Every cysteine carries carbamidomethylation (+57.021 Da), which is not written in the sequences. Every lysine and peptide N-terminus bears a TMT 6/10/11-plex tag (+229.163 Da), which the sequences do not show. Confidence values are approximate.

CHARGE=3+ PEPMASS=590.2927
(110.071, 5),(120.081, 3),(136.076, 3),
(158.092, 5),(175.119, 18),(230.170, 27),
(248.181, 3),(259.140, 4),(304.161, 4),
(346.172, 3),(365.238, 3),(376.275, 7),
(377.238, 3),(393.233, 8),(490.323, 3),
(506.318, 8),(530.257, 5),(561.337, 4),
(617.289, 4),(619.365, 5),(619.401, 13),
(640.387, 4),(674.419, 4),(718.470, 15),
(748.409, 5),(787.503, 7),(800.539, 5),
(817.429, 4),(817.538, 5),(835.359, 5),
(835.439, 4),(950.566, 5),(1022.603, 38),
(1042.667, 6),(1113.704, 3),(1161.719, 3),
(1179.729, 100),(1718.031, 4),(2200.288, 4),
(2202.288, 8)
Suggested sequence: FLEESVSMSPEER, 99%
Modifications: only the fixed ones
Formula: C73[13C]4H122N17[15N]O27S
Bonds covered: 10 of 12
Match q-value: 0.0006
Species: Homo sapiens
Annotation:
175.12  y1
304.16  y2
530.26  y4
617.29  y5
835.36  y7
377.24  b1
490.32  b2
619.37  b3
748.41  b4
835.44  b5
158.09  y1-NH3
817.43  b5-H2O
120.08  F immonium
230.17  cleaved tag

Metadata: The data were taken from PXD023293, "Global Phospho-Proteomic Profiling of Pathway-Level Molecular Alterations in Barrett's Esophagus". This one is from Homo sapiens. Experimental condition: material: esophageal biopsy; multiplexed: Barrett's esophagus, paired adjacent normal and non-Barrett's control biopsies. The sample was digested using trypsin. Acquisition instrument: Q Exactive HF-X. Peaks come from MaxQuant's processed lists, in which most multiply charged fragments are given as 1+.